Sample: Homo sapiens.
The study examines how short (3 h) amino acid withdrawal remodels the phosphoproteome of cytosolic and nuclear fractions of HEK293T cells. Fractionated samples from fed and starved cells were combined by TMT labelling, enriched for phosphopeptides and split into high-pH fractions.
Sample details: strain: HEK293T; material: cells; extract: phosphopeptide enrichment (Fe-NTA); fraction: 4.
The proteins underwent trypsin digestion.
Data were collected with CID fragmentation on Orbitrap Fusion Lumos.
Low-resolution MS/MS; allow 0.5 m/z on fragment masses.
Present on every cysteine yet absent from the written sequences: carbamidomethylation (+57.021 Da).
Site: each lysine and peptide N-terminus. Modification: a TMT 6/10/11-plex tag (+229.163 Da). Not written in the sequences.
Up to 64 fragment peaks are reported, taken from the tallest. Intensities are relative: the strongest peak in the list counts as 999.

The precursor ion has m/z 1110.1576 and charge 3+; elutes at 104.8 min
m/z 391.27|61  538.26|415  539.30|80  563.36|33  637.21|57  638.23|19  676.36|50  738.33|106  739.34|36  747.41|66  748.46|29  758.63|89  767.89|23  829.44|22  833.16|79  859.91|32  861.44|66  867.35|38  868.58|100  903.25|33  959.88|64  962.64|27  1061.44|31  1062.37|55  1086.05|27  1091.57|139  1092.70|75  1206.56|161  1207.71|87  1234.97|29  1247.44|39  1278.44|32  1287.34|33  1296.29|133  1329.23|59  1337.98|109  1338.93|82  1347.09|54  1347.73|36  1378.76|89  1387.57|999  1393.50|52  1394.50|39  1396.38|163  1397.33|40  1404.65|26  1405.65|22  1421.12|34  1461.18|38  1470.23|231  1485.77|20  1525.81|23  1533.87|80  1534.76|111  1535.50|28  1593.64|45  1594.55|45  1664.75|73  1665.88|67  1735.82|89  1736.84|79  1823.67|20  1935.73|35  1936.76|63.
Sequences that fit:
1. YGLLANTEDPTEMASLDS[+79.9663]DEETVFESR	95%
Modifications: phosphorylation on S18 | Chemical formula: C135[13C]4H216N32[15N]O57PS | Calculated monoisotopic mass: 3327.4581 Da | Mass error: -2.1 ppm | Matched intensity: 72% | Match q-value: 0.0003 | Protein match: Protein FAM174C (FAM174C, Q9BVV8) | Position in protein: 103-129 | Taxon: Homo sapiens
Annotated peaks: 391.27 is y3, 538.26 is y4, 637.21 is y5, 738.33 is y6, 867.35 is y7, 1278.44 is y10, 1393.50 is y11, 1593.64 is y13, 1062.37 is y18²⁺, 1234.97 is y21²⁺, 563.36 is b3, 676.36 is b4, 747.41 is b5, 861.44 is b6, 962.64 is b7, 1091.57 is b8, 1206.56 is b9, 1404.65 is b11, 1533.87 is b12, 1664.75 is b13, 1735.82 is b14, 868.58 is b14²⁺, 1296.29 is b21²⁺, 1396.38 is b23²⁺, 1337.98 is b22-H2O²⁺ or b22-NH3²⁺, 1387.57 is b23-H2O²⁺ or b11-NH3, 539.30 is y4+i, 638.23 is y5+i, 739.34 is y6+i, 1092.70 is b8+i, 1207.71 is b9+i, 1394.50 is y11+i, 1405.65 is b11+i, 1594.55 is y13+i, 1665.88 is b13+i, 1736.84 is b14+i